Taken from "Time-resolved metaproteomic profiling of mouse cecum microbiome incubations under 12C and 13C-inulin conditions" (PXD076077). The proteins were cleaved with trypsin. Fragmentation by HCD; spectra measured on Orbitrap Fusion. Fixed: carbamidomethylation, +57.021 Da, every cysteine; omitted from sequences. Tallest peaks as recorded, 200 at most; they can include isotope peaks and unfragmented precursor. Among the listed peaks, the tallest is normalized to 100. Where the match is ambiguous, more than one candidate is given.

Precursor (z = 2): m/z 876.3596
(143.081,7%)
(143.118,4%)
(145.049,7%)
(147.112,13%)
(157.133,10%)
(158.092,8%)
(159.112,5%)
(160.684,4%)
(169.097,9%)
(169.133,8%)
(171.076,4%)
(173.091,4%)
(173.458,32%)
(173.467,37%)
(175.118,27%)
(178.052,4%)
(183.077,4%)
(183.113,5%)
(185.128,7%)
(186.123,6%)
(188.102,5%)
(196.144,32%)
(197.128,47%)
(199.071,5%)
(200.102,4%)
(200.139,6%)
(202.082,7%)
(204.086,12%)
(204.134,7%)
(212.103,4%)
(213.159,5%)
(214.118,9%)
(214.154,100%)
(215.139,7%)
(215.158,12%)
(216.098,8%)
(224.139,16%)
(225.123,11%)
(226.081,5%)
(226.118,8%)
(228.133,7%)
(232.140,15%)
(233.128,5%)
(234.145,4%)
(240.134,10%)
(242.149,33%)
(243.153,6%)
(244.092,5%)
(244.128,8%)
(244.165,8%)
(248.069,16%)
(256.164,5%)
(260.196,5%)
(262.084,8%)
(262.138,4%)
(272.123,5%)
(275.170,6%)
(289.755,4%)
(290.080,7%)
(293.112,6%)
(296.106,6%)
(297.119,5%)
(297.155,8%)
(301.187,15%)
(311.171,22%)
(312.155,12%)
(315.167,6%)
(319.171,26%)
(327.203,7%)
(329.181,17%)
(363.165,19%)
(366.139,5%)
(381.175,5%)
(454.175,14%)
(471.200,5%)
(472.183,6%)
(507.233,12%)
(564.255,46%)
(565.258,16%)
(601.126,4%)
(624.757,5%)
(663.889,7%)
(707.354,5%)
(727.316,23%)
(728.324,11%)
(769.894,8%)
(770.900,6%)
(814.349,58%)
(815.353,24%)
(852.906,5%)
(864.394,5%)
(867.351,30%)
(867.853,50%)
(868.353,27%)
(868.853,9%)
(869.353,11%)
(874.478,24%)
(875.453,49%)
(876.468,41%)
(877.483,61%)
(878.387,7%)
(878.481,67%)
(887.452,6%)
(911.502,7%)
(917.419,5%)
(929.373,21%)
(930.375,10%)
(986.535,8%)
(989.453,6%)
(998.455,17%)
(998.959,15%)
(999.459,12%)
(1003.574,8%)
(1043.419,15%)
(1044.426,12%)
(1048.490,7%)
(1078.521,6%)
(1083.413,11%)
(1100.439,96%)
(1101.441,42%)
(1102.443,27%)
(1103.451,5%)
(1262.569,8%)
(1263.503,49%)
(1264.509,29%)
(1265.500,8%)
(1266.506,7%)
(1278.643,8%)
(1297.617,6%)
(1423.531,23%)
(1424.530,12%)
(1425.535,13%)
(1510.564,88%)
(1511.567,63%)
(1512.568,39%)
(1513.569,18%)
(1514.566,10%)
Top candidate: QISCYGNDSYGGMSGR [99%]
Mods: only the fixed ones
Precursor error: +0.4 ppm
Intensity explained: 56%
Bonds covered: 13 of 15
Observed mass: 1750.705 Da
Explained peaks:
m/z 175.12: y1
m/z 232.14: y2
m/z 319.17: y3
m/z 507.23: y5
m/z 564.26: y6
m/z 727.32: y7
m/z 814.35: y8
m/z 929.37: y9
m/z 1043.42: y10
m/z 1100.44: y11
m/z 1263.50: y12
m/z 1423.53: y13
m/z 1510.56: y14
m/z 242.15: b2
m/z 329.18: b3
m/z 158.09: y1-NH3
m/z 1083.41: y11-NH3
m/z 224.14: b2-H2O
m/z 225.12: b2-NH3
m/z 311.17: b3-H2O
m/z 312.16: b3-NH3
m/z 471.20: b4-H2O
m/z 472.18: b4-NH3
m/z 214.15: a2
m/z 301.19: a3
m/z 867.35: prec-H2O²⁺
m/z 248.07: SC internal
m/z 215.16: a2 M+1
m/z 243.15: b2 M+1
m/z 565.26: y6 M+1
m/z 728.32: y7 M+1
m/z 815.35: y8 M+1
m/z 867.85: prec-H2O²⁺ M+1
m/z 868.35: prec-H2O²⁺ M+2
m/z 868.85: prec-H2O²⁺ M+3
m/z 930.38: y9 M+1
m/z 1044.43: y10 M+1
m/z 1101.44: y11 M+1
m/z 1102.44: y11 M+2
m/z 1103.45: y11 M+3
m/z 1264.51: y12 M+1
m/z 1424.53: y13 M+1
m/z 1425.54: y13 M+2
m/z 1511.57: y14 M+1
m/z 1512.57: y14 M+2
m/z 1513.57: y14 M+3